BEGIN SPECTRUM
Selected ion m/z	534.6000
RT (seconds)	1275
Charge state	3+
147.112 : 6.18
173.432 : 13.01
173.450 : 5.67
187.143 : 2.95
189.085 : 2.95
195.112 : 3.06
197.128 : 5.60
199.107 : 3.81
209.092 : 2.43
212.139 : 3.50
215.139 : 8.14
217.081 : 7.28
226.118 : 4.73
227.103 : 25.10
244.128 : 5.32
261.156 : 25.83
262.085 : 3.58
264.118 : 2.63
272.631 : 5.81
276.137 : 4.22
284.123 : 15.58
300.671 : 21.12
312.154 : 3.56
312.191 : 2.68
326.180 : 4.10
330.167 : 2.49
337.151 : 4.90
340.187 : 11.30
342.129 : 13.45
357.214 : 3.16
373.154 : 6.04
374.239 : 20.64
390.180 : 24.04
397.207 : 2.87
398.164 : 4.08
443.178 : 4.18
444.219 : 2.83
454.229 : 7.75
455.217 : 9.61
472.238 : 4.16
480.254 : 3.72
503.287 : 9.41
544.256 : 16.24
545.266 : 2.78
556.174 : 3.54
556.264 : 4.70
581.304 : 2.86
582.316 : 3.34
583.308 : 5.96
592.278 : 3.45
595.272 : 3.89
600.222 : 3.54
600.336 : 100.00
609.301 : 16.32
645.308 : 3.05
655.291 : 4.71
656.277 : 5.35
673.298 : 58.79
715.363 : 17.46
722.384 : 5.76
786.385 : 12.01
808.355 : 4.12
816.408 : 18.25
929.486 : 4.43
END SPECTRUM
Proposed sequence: KM[+15.9949]NPGELTDPEINK
Posterior probability: 99%
Other possibilities: -
Mods: oxidation on M2
Cleavages seen: 11 of 13
Measured neutral mass: 1600.778 Da
Order not fixed by the main ion series: K1-M2, P4-G5
Peak assignments: y1 = 147.11, int(LT-CO) = 187.14, int(TD-CO) = 189.09, int(LT-H2O) = 197.13, int(PE-CO) = 199.11, int(PE-H2O) = 209.09, b2-CH4SO = 212.14, int(LT) = 215.14, int(TD) = 217.08, int(PE) = 227.10, y2-NH3 = 244.13, y2 = 261.16, int(M[+15.9949]N) = 262.09, b5-NH3++ = 264.12, b5++ = 272.63, b2 = 276.14, int(PGE) = 284.12, y5++ = 300.67, int(LTD-H2O) = 312.15, b3-CH4SO = 326.18, int(LTD) = 330.17, b6++ = 337.15, int(PEI) = 340.19, int(DPE) = 342.13, y3-NH3 = 357.21, b3-NH3 = 373.15, y3 = 374.24, b3 = 390.18, int(PGEL) = 397.21, int(NPGE) = 398.16, int(TDPE) = 443.18, b8++ = 444.22, int(PEIN) = 454.23, int(DPEI) = 455.22, b5-CH4SO = 480.25, y4 = 503.29, b5 = 544.26, y5-NH3 = 583.31, y5 = 600.34, b6-CH4SO = 609.30, b6-H2O = 655.29, b6-NH3 = 656.28, b6 = 673.30, y6 = 715.36, b7-CH4SO = 722.38, b7 = 786.39, y7 = 816.41, y8 = 929.49

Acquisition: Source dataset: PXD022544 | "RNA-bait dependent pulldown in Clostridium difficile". Sampled organism(s): Clostridioides difficile 630. Proteolytic enzyme: trypsin. Setup: Orbitrap Fusion, HCD.